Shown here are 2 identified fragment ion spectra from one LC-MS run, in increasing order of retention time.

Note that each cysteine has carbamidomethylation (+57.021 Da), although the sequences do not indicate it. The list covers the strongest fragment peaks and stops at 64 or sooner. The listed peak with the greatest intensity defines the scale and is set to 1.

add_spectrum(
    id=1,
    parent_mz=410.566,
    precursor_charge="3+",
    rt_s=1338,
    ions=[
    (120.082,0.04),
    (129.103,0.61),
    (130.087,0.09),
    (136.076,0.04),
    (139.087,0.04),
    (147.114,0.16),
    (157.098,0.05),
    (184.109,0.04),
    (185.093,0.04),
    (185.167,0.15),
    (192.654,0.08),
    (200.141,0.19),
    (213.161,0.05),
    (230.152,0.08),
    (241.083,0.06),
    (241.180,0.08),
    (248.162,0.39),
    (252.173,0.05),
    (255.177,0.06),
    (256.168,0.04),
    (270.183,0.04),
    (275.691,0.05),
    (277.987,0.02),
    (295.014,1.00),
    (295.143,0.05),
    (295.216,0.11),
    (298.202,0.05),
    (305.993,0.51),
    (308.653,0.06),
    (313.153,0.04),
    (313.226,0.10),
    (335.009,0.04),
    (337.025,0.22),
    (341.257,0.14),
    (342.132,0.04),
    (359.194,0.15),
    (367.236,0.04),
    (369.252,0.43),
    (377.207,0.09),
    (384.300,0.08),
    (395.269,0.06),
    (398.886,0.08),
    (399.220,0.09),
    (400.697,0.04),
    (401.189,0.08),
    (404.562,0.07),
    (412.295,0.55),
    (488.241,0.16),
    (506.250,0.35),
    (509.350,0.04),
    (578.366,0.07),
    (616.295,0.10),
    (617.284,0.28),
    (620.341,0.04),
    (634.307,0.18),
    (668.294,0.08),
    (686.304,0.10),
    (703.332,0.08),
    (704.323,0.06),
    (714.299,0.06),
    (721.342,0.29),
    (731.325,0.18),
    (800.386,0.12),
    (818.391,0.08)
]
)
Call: AKLVPSQEETK [0.99]
Mods: none
Theoretical neutral mass: 1228.6663 Da
Explained intensity: 59%
Source protein: Nuclear autoantigenic sperm protein (NASP, P49321)
Neutral mass: 1228.676 Da
Residues whose order the peaks leave open: A1-K2
Ion assignments:
mz,ion
129.103,y1-H2O
412.295,b4
248.162,y2
506.250,y4
721.342,y6
617.284,y5-NH3
200.141,b2
634.307,y5
488.241,y4-H2O
147.114,y1
185.167,int. LV-CO
359.194,y3-H2O
341.257,int. KLV
800.386,y7-H2O
295.216,b3-H2O
616.295,y5-H2O
313.226,b3
377.207,y3
130.087,y1-NH3
703.332,y6-H2O
230.152,y2-H2O
401.189,y7-NH3++
818.391,y7
384.300,a4
404.562,parent-H2O+++
578.366,b6-H2O
395.269,b4-NH3
255.177,b5++
308.653,y5-H2O++
295.143,int. PSQ-H2O
213.161,int. LV
157.098,int. PS-CO
400.697,y7-H2O++
185.093,int. PS
509.350,b5
313.153,int. PSQ

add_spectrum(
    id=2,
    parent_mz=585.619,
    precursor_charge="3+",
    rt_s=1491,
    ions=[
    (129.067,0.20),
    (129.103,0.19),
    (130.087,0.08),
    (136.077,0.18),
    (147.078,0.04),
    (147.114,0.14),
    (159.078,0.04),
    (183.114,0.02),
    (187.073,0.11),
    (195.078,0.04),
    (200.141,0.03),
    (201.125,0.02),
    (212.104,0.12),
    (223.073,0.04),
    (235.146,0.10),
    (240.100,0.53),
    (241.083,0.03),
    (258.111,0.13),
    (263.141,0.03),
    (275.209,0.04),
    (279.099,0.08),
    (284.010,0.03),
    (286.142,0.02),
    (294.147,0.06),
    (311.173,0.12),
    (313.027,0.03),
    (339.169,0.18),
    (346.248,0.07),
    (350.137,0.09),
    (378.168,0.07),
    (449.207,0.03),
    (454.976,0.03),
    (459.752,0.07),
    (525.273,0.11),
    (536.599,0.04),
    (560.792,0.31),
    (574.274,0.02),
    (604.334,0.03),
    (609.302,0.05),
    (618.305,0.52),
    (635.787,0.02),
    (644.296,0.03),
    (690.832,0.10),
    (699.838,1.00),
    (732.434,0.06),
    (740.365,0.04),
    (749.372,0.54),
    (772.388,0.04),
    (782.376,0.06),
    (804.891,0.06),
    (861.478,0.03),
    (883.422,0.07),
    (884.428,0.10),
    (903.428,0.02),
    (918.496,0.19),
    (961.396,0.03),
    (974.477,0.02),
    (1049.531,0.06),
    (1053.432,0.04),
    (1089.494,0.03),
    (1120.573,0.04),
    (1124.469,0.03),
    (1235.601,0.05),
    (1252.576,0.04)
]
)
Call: EQVYDAMGEKEEAKK [0.99]
Mods: none
Theoretical neutral mass: 1753.8193 Da
Explained intensity: 80%
Source protein: Nuclear autoantigenic sperm protein (NASP, P49321)
Neutral mass: 1753.835 Da
Residues whose order the peaks leave open: E1-Q2
Ion assignments:
mz,ion
699.838,y12++
749.372,y13++
240.100,b2-H2O
618.305,y11++
560.792,y10++
129.103,y1-H2O
918.496,y8
339.169,b3-H2O
136.077,Y immonium
147.114,y1
258.111,b2
187.073,int. DA
525.273,y9++
235.146,int. VY-CO
690.832,y12-H2O++
350.137,int. YDA
279.099,int. YD
130.087,y1-NH3
459.752,y8++
378.168,int. VYD
346.248,y3
1049.531,y9
804.891,y14-NH3++
732.434,y6
609.302,y11-H2O++
1235.601,y11
275.209,y2
159.078,int. DA-CO
740.365,y13-H2O++
1120.573,y10
241.083,b2-NH3
263.141,int. VY
200.141,int. AK
861.478,y7
604.334,y5
449.207,int. VYDA

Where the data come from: Material from Homo sapiens was analysed. Cleavage enzyme: trypsin. Which fragmentation method? HCD.